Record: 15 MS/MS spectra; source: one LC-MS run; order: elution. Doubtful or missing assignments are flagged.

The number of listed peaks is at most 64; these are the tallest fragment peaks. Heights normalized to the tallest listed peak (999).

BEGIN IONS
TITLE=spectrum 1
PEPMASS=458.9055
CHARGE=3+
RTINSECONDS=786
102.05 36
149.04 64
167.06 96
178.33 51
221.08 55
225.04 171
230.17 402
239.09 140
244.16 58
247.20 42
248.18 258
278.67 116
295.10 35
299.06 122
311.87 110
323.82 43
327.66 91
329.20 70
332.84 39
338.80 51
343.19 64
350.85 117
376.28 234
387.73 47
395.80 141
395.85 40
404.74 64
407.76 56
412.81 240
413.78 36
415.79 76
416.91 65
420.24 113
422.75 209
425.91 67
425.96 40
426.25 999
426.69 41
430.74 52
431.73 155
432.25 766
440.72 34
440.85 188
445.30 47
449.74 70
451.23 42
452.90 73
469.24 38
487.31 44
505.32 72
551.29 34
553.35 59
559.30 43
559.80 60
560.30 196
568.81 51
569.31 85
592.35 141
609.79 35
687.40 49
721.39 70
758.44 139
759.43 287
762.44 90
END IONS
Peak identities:
* 376.28 = y1
* 505.32 = y2
* 592.35 = y3
* 721.39 = y4
* 244.16 = b2++
* 327.66 = b3++
* 487.31 = y2-H2O
* 278.67 = b3-H3PO4++
* 343.19 = b4-H3PO4++
* 426.69 = b5-H2O++
* 451.23 = b6-H3PO4++
* 426.25 = prec-H3PO4+++
* 452.90 = prec-H2O+++
* 102.05 = Imm-E
* 230.17 = intact tag
Proposed peptide: [TMT6plex]-TRS[Phospho]ESEK[TMT6plex] (moderate); else [TMT6plex]-T[Phospho]RSESEK[TMT6plex] (very weak)
From protein: Histone-lysine N-methyltransferase NSD3 (Nsd3, Q6P2L6)
Protein positions: 583-589

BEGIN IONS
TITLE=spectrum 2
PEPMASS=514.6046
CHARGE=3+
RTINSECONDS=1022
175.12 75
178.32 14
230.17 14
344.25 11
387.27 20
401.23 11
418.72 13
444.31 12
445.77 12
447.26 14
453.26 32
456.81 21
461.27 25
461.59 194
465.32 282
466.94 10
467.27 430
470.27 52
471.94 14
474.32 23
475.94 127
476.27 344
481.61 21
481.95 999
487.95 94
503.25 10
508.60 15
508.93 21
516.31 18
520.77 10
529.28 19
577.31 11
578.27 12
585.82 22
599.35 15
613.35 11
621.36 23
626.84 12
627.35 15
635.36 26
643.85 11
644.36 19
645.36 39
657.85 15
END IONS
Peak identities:
* 175.12 = y1
* 387.27 = y3
* 516.31 = y4
* 645.36 = y5
* 401.23 = y6++
* 578.27 = b7++
* 627.35 = y5-H2O
* 529.28 = b7-H3PO4++
* 585.82 = b8-H3PO4++
* 635.36 = b9-H3PO4++
* 481.95 = prec-H3PO4+++
* 508.60 = prec-H2O+++
* 508.93 = prec-NH3+++
* 230.17 = intact tag
Proposed peptide: [TMT6plex]-RS[Phospho]TSREELVR (weak); else [TMT6plex]-RSTS[Phospho]REELVR (weak); else [TMT6plex]-RST[Phospho]SREELVR (very weak)
From protein: Striated muscle-specific serine/threonine-protein kinase (Speg, Q62407)
Protein positions: 508-517

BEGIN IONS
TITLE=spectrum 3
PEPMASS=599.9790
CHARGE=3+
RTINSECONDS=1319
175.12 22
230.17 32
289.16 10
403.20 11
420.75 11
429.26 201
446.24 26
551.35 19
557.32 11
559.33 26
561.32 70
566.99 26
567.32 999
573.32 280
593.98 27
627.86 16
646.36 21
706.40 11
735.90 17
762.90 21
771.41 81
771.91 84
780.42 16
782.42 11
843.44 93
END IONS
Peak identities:
* 175.12 = y1
* 289.16 = y2
* 403.20 = y3
* 429.26 = y5++
* 446.24 = b2
* 559.33 = b3
* 646.36 = b4
* 420.75 = y5-NH3++
* 627.86 = y9-H3PO4++
* 843.44 = b6-H3PO4
* 706.40 = b9-H3PO4++
* 567.32 = prec-H3PO4+++
* 593.98 = prec-H2O+++
* 230.17 = intact tag
Proposed peptide: [TMT6plex]-SELSQS[Phospho]PK[TMT6plex]NNR (very strong)
From protein: Xin actin-binding repeat-containing protein 2 (Xirp2, Q4U4S6)
Protein positions: 2879-2889

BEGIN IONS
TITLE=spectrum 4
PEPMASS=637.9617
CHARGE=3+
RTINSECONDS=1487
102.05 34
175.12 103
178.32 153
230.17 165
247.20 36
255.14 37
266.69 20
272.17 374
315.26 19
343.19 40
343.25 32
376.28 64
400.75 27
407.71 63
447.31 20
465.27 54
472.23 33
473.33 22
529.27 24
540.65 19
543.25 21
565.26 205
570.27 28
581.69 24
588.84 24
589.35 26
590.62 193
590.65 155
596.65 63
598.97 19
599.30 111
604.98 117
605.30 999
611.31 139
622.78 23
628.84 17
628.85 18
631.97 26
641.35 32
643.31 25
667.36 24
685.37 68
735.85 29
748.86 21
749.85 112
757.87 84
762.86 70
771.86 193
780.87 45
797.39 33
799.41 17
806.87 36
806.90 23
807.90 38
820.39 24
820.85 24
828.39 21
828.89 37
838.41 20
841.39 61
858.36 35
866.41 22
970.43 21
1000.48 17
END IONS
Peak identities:
* 175.12 = y1
* 272.17 = y2
* 529.27 = y4
* 685.37 = y5
* 343.19 = y5++
* 407.71 = y6++
* 472.23 = y7++
* 565.26 = y9++
* 622.78 = y10++
* 343.25 = b1
* 820.85 = b12++
* 255.14 = y2-NH3
* 667.36 = y5-H2O
* 797.39 = y6-NH3
* 1000.48 = b8-H3PO4
* 643.31 = b10-H3PO4++
* 771.86 = b12-H3PO4++
* 820.39 = b13-H3PO4++
* 315.26 = a1
* 473.33 = a3
* 605.30 = prec-H3PO4+++
* 543.25 = int EERQ
* 102.05 = Imm-E
* 230.17 = intact tag
Proposed peptide: [TMT6plex]-LGTS[Phospho]DGEEERQEPR (moderate); else [TMT6plex]-LGT[Phospho]SDGEEERQEPR (very weak)
From protein: tRNA methyltransferase 10 homolog A (Trmt10a, Q8C1Z8)
Protein positions: 19-32

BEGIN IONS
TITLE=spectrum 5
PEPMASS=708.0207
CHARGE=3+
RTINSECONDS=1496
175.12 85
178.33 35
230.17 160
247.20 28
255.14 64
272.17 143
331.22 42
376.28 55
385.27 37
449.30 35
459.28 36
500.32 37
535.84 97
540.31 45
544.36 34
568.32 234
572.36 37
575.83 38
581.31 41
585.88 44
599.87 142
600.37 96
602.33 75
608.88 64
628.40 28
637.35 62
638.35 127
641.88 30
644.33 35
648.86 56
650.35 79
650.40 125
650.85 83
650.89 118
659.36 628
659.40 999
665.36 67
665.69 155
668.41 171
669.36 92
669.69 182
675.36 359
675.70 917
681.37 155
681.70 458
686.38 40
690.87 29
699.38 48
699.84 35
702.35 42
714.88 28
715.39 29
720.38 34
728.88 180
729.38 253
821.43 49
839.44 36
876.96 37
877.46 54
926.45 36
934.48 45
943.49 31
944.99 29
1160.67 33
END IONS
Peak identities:
* 175.12 = y1
* 272.17 = y2
* 568.32 = y5
* 331.22 = b1
* 459.28 = b2
* 572.36 = b3
* 602.33 = b9++
* 255.14 = y2-NH3
* 637.35 = y6-H3PO4
* 821.43 = y8-H3PO4
* 728.88 = b12-H3PO4++
* 876.96 = b15-H3PO4++
* 675.36 = prec-H3PO4+++
* 230.17 = intact tag
* 729.38 = b12-H3PO4++ iso1
* 877.46 = b15-H3PO4++ iso1
Proposed peptide: [TMT6plex]-TQLSTSAERPSS[Phospho]PAQPR (strong)
From protein: MRN complex-interacting protein (Mrnip, Q9D1F5)
Protein positions: 129-145

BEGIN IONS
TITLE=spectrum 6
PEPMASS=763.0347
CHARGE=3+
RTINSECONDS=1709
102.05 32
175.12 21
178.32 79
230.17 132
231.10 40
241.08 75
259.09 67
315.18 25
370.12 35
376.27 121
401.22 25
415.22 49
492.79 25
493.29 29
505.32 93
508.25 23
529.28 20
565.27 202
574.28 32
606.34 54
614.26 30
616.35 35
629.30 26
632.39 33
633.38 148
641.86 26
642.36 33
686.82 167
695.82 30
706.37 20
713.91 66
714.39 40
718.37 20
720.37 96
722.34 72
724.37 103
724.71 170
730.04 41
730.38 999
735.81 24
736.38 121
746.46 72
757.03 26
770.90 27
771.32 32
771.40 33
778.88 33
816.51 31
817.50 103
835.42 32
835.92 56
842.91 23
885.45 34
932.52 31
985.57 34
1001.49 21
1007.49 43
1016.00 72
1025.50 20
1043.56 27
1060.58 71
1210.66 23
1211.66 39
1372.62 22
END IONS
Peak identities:
* 376.27 = y1
* 505.32 = y2
* 633.38 = y3
* 746.46 = y4
* 817.50 = y5
* 932.52 = y6
* 1060.58 = y7
* 614.26 = b9++
* 735.81 = b11++
* 771.32 = b12++
* 616.35 = y3-NH3
* 1043.56 = y7-NH3
* 315.18 = b4-H3PO4++
* 415.22 = b6-H3PO4++
* 565.27 = b9-H3PO4++
* 629.30 = b10-H3PO4++
* 1372.62 = b11-H3PO4
* 686.82 = b11-H3PO4++
* 722.34 = b12-H3PO4++
* 778.88 = b13-H3PO4++
* 842.91 = b14-H3PO4++
* 730.38 = prec-H3PO4+++
* 757.03 = prec-H2O+++
* 102.05 = Imm-E
* 230.17 = intact tag
Proposed peptide: [TMT6plex]-S[Phospho]SSRAEANDQDAIQEK[TMT6plex] (weak); else [TMT6plex]-SS[Phospho]SRAEANDQDAIQEK[TMT6plex] (very weak); else [TMT6plex]-SSS[Phospho]RAEANDQDAIQEK[TMT6plex] (very weak)
From protein: Myotilin (Myot, Q9JIF9)
Protein positions: 229-244

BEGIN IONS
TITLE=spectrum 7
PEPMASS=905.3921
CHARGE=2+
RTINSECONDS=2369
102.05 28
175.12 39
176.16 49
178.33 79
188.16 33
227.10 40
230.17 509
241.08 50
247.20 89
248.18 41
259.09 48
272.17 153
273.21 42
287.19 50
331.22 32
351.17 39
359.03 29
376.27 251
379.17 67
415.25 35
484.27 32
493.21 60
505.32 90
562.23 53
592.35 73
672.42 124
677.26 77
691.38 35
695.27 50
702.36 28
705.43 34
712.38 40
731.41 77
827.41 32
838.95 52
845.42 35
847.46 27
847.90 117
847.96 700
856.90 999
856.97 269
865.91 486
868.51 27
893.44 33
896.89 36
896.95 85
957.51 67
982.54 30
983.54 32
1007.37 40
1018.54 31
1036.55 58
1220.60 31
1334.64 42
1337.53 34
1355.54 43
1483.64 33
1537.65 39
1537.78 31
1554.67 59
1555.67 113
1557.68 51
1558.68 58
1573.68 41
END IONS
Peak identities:
* 376.27 = y1
* 505.32 = y2
* 592.35 = y3
* 705.43 = y4
* 379.17 = b1
* 493.21 = b2
* 695.27 = b4
* 562.23 = b3-H2O
* 677.26 = b4-H2O
* 1007.37 = b7-H3PO4
* 351.17 = a1
* 102.05 = Imm-E
* 230.17 = intact tag
Proposed peptide: [TMT6plex]-C[Methylthio]NSDES[Phospho]NLSEK[TMT6plex] (moderate); else [TMT6plex]-C[Methylthio]NS[Phospho]DESNLSEK[TMT6plex] (very weak)
From protein: B-cell lymphoma/leukemia 10 (Bcl10, Q9Z0H7)
Protein positions: 136-146

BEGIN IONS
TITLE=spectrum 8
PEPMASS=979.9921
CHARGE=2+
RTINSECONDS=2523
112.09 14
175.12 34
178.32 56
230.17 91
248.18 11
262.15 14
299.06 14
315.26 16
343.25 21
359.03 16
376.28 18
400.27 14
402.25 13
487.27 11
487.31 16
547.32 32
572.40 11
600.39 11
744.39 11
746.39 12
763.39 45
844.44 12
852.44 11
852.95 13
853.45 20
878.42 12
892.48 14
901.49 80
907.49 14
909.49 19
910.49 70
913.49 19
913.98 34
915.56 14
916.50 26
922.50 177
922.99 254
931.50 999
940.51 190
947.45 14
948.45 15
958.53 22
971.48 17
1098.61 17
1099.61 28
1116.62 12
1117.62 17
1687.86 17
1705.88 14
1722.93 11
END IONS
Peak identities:
* 175.12 = y1
* 262.15 = y2
* 547.32 = y5
* 763.39 = y7
* 878.42 = y8
* 343.25 = b1
* 400.27 = b2
* 487.31 = b3
* 600.39 = b4
* 947.45 = y9-H3PO4
* 1098.61 = b9-H3PO4
* 315.26 = a1
* 572.40 = a4
* 971.48 = prec-NH3++
* 112.09 = Imm-R-NH3
* 230.17 = intact tag
* 948.45 = y9-H3PO4 iso1
Proposed peptide: [TMT6plex]-LGSLSARS[Phospho]DSEATISR (moderate); else [TMT6plex]-LGSLS[Phospho]ARSDSEATISR (very weak)
From protein: Centrosomal protein of 170 kDa (Cep170, Q6A065)
Protein positions: 1148-1163

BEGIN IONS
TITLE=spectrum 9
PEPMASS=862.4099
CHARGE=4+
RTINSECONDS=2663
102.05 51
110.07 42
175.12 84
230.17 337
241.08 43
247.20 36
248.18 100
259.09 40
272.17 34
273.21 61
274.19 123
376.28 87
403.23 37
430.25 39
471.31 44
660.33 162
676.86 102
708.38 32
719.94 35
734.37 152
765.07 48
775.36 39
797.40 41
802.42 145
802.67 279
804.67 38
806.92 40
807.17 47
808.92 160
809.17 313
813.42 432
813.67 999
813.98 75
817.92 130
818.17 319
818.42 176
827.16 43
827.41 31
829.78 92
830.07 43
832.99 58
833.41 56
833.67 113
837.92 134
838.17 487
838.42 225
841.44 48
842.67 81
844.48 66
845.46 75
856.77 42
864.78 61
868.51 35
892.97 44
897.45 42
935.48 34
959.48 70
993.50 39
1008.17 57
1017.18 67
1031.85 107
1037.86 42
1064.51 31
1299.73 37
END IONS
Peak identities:
* 175.12 = y1
* 274.19 = y2
* 403.23 = y3
* 660.33 = y5
* 775.36 = y6
* 959.48 = y8
* 430.25 = b2
* 676.86 = b8++
* 734.37 = b9++
* 273.21 = a1
* 837.92 = prec-H3PO4++++
* 102.05 = Imm-E
* 230.17 = intact tag
* 838.17 = prec-H3PO4++++ iso1
* 838.42 = prec-H3PO4++++ iso2
Proposed peptide: [TMT6plex]-AEGYEK[TMT6plex]TDDVS[Phospho]EK[TMT6plex]TS[Phospho]LADQEEVR (weak); else [TMT6plex]-AEGYEK[TMT6plex]TDDVSEK[TMT6plex]T[Phospho]S[Phospho]LADQEEVR (very weak); else [TMT6plex]-AEGYEK[TMT6plex]TDDVS[Phospho]EK[TMT6plex]T[Phospho]SLADQEEVR (very weak)
From protein: Phospholipid-transporting ATPase IA (Atp8a1, P70704)
Protein positions: 15-37

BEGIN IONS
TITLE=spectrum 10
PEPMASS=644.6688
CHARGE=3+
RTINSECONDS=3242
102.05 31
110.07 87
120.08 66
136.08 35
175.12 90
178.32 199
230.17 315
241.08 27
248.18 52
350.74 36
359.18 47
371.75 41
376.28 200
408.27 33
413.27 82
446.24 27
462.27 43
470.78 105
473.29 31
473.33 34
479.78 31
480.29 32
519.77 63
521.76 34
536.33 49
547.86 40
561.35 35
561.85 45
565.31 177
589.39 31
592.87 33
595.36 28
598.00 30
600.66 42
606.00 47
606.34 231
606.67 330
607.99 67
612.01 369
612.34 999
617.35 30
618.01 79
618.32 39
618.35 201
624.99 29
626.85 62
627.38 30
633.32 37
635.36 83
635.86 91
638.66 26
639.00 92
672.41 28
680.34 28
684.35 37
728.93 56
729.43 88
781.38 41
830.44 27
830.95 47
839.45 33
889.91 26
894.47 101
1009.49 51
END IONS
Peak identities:
* 175.12 = y1
* 565.31 = y4
* 680.34 = y5
* 781.38 = y6
* 894.47 = y7
* 1009.49 = y8
* 371.75 = b4++
* 519.77 = b6++
* 684.35 = b9++
* 413.27 = b5-H3PO4++
* 470.78 = b6-H3PO4++
* 618.32 = b8-NH3++
* 635.36 = b9-H3PO4++
* 612.01 = prec-H3PO4+++
* 638.66 = prec-H2O+++
* 639.00 = prec-NH3+++
* 136.08 = Imm-Y
* 230.17 = intact tag
* 635.86 = b9-H3PO4++ iso1
Proposed peptide: [TMT6plex]-RLSRT[Phospho]DLTDYLNR (strong); else [TMT6plex]-RLS[Phospho]RTDLTDYLNR (very weak)
From protein: Cytochrome b-c1 complex subunit 1, mitochondrial (Uqcrc1, Q9CZ13)
Protein positions: 210-222

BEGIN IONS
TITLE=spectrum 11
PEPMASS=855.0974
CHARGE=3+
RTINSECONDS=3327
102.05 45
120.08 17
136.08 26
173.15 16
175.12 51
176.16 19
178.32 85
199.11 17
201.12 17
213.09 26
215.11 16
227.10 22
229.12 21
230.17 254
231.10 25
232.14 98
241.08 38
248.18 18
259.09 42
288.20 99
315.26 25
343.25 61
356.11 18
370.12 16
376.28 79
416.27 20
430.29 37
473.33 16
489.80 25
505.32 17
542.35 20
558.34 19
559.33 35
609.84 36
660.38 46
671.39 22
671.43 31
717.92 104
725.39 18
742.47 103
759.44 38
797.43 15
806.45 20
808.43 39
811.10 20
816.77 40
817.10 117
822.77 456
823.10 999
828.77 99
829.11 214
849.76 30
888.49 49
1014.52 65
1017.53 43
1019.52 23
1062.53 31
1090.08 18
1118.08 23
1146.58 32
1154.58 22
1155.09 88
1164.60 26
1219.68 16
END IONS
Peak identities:
* 175.12 = y1
* 232.14 = y2
* 416.27 = y5++
* 489.80 = y6++
* 343.25 = b1
* 430.29 = b2
* 559.33 = b3
* 660.38 = b4
* 759.44 = b5
* 888.49 = b6
* 1017.53 = b7
* 215.11 = y2-NH3
* 609.84 = y9-H3PO4++
* 315.26 = a1
* 102.05 = Imm-E
* 120.08 = Imm-F
* 230.17 = intact tag
Proposed peptide: [TMT6plex]-LSETVEETEGNS[Phospho]FK[TMT6plex]LEGR (strong); else [TMT6plex]-LSETVEET[Phospho]EGNSFK[TMT6plex]LEGR (very weak)
From protein: Titin (Ttn, A2ASS6)
Protein positions: 9143-9160

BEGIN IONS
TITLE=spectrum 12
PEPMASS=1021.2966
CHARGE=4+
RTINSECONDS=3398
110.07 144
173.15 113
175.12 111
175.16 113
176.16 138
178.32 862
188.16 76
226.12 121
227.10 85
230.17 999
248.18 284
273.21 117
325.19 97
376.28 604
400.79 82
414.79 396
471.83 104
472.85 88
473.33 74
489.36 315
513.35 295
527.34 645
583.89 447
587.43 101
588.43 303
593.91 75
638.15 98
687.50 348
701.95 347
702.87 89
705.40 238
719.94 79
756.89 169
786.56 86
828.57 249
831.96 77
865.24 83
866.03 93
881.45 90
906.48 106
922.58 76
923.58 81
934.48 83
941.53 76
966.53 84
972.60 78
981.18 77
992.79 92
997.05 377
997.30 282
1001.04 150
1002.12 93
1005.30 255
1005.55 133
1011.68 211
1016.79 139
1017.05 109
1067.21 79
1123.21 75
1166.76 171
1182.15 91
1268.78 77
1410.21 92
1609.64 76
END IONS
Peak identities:
* 376.28 = y1
* 489.36 = y2
* 588.43 = y3
* 687.50 = y4
* 786.56 = y5
* 1011.68 = y7
* 1268.78 = y9
* 587.43 = b1
* 828.57 = b3
* 414.79 = b3++
* 527.34 = b5++
* 1166.76 = b6
* 583.89 = b6++
* 831.96 = b11-NH3++
* 1016.79 = prec-H2O++++
* 325.19 = int PQV
* 110.07 = Imm-H
* 230.17 = intact tag
* 1017.05 = prec-H2O++++ iso1
Proposed peptide: [TMT6plex]-K[TMT6plex]IQPQLPDEDGNHS[Phospho]DK[TMT6plex]EDEQPQVVVLK[TMT6plex] (strong)
From protein: Uncharacterized protein KIAA1143 homolog (Q8K039)
Protein positions: 37-63

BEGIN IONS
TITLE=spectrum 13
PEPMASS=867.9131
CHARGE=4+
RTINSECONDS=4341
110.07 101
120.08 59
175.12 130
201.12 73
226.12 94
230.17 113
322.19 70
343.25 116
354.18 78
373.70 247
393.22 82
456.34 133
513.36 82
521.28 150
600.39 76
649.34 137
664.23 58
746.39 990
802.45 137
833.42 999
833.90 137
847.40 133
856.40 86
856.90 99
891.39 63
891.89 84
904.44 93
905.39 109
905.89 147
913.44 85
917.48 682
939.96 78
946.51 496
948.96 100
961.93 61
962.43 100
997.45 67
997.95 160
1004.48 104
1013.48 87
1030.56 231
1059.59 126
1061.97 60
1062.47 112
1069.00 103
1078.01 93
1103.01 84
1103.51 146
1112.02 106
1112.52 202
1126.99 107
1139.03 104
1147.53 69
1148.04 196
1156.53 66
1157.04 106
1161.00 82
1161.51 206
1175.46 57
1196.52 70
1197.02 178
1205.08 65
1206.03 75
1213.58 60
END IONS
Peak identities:
* 175.12 = y1
* 322.19 = y2
* 393.22 = y3
* 521.28 = y4
* 649.34 = y5
* 746.39 = y6
* 373.70 = y6++
* 833.42 = y7
* 946.51 = y8
* 1059.59 = y9
* 343.25 = b1
* 456.34 = b2
* 513.36 = b3
* 600.39 = b4
* 802.45 = b6
* 917.48 = b7
* 1030.56 = b8
* 905.39 = b15++
* 961.93 = b16++
* 997.45 = b17++
* 1061.97 = b18++
* 856.40 = b15-H3PO4++
* 1161.00 = b20-H2O++
* 1156.53 = b21-H3PO4++
* 1196.52 = b21-H2O++
* 201.12 = int LS
* 226.12 = int PQ
* 354.18 = int PQQ
* 110.07 = Imm-H
* 120.08 = Imm-F
* 230.17 = intact tag
* 856.90 = b15-H3PO4++ iso1
* 905.89 = b15++ iso1
* 962.43 = b16++ iso1
* 1062.47 = b18++ iso1
* 1157.04 = b21-H3PO4++ iso1
* 1161.51 = b20-H2O++ iso1
* 1197.02 = b21-H2O++ iso1
Proposed peptide: [TMT6plex]-LLGSSDDLSS[Phospho]DSEGHIAEESALLSPQQAFR (very weak); else [TMT6plex]-LLGSSDDLSSDS[Phospho]EGHIAEESALLSPQQAFR (very weak); else [TMT6plex]-LLGSSDDLS[Phospho]SDSEGHIAEESALLSPQQAFR (very weak)
From protein: TBC1 domain family member 1 (Tbc1d1, Q60949)
Protein positions: 556-585

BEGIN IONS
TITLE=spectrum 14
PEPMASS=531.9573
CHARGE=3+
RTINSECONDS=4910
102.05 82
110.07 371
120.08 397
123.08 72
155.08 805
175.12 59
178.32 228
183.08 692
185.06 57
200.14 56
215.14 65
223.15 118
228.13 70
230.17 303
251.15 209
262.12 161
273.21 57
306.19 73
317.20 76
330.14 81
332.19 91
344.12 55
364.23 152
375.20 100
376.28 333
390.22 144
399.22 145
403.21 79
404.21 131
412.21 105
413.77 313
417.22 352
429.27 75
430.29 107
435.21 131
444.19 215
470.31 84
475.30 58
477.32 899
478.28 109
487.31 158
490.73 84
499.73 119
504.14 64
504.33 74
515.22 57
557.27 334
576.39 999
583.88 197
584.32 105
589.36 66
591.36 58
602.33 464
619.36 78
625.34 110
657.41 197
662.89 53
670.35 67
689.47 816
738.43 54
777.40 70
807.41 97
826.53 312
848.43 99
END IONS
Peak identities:
* 376.28 = y1
* 477.32 = y2
* 576.39 = y3
* 689.47 = y4
* 826.53 = y5
* 413.77 = y5++
* 470.31 = y6++
* 583.88 = y8++
* 657.41 = y9++
* 183.08 = b2-H3PO4
* 330.14 = b3-H3PO4
* 444.19 = b4-H3PO4
* 557.27 = b5-H3PO4
* 670.35 = b6-H3PO4
* 807.41 = b7-H3PO4
* 404.21 = b7-H3PO4++
* 200.14 = int NL-CO
* 223.15 = int LH-CO
* 228.13 = int NL
* 251.15 = int LH
* 262.12 = int FN
* 364.23 = int LLH
* 375.20 = int FNL
* 478.28 = int NLLH
* 110.07 = Imm-H
* 120.08 = Imm-F
* 230.17 = intact tag
Proposed peptide: [Acetyl]-S[Phospho]AFNLLHLVTK[TMT6plex] (very strong)
From protein: Methionine-R-sulfoxide reductase B3, mitochondrial (Msrb3, Q8BU85)
Protein positions: 69-79

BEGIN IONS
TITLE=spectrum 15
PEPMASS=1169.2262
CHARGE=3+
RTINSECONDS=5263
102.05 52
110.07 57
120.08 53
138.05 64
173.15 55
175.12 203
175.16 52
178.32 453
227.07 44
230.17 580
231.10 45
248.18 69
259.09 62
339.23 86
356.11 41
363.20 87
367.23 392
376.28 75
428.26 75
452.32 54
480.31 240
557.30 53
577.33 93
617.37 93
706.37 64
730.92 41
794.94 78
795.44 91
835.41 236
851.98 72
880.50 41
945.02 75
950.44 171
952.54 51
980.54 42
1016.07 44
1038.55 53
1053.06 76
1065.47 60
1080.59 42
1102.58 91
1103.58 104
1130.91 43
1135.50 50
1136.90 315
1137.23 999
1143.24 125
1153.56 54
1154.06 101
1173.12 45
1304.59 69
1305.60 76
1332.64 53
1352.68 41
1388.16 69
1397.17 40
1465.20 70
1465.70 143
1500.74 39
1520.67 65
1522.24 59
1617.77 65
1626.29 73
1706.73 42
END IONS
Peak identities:
* 175.12 = y1
* 363.20 = y3
* 577.33 = y5
* 706.37 = y6
* 835.41 = y7
* 950.44 = y8
* 1065.47 = y9
* 367.23 = b1
* 480.31 = b2
* 617.37 = b3
* 1102.58 = b7
* 794.94 = b9++
* 1304.59 = y12-H3PO4
* 1520.67 = y14-H3PO4
* 1706.73 = y16-H3PO4
* 1153.56 = y19-H3PO4++
* 339.23 = a1
* 452.32 = a2
* 102.05 = Imm-E
* 110.07 = Imm-H
* 230.17 = intact tag
* 795.44 = b9++ iso1
* 1103.58 = b7 iso1
* 1154.06 = y19-H3PO4++ iso1
* 1305.60 = y12-H3PO4 iso1
Proposed peptide: [TMT6plex]-HIHQELDK[TMT6plex]ELGESEGLS[Phospho]DDEETISTR (strong); else [TMT6plex]-HIHQELDK[TMT6plex]ELGES[Phospho]EGLSDDEETISTR (very weak)
From protein: Isoform Mu7 of Ankyrin-1 (Ank1, Q02357-7)
Protein positions: 39-64

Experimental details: Sample: Mus musculus. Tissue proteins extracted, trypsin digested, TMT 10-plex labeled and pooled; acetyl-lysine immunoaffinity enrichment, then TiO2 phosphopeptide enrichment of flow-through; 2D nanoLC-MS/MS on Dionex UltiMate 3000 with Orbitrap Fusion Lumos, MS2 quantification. Sample details: strain: C57BL/6J; material: quadriceps muscle; extract: TiO2 phosphopeptide enrichment (acetyl-lysine flow-through); sex: female; mixed groups: young, aged, aged + Corylin, pooled reference. The peptides come from proteins digested with trypsin. MS instrument: Orbitrap Fusion Lumos.